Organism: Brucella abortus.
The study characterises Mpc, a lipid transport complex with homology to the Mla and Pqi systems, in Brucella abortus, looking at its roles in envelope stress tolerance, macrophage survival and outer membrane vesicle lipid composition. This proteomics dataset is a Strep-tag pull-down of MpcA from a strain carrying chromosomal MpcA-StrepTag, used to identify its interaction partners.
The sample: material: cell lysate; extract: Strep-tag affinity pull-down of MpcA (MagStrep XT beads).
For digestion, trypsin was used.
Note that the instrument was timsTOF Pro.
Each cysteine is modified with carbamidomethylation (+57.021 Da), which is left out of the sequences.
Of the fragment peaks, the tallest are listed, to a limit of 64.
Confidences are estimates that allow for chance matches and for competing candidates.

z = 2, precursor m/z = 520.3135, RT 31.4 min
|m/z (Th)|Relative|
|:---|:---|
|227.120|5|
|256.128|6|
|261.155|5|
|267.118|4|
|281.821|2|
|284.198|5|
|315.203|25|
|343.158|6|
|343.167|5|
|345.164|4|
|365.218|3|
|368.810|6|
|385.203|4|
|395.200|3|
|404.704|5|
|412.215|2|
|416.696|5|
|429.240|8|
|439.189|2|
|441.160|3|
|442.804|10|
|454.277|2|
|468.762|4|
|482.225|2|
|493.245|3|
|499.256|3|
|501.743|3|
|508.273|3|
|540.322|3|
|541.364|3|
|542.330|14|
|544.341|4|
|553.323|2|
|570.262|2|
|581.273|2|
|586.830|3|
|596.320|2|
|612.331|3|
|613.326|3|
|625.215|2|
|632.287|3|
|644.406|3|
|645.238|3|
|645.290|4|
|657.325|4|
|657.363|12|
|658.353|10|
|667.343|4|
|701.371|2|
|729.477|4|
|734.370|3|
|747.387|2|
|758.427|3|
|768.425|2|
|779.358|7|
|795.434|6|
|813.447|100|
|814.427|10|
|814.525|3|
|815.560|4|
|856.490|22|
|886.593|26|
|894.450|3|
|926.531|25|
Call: IIGVDINPAK
Estimated confidence: 0.99
Formula: C47H82N12O14; Monoisotopic mass: 1038.6073 Da; Bonds covered: 6 of 9; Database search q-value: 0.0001; Organism: Brucella abortus
Assigned peaks: 813.447 y8; 315.203 y3; 926.531 y9; 542.330 y5; 657.363 y6; 795.434 y8-H2O; 284.198 b3; 412.215 y4-NH3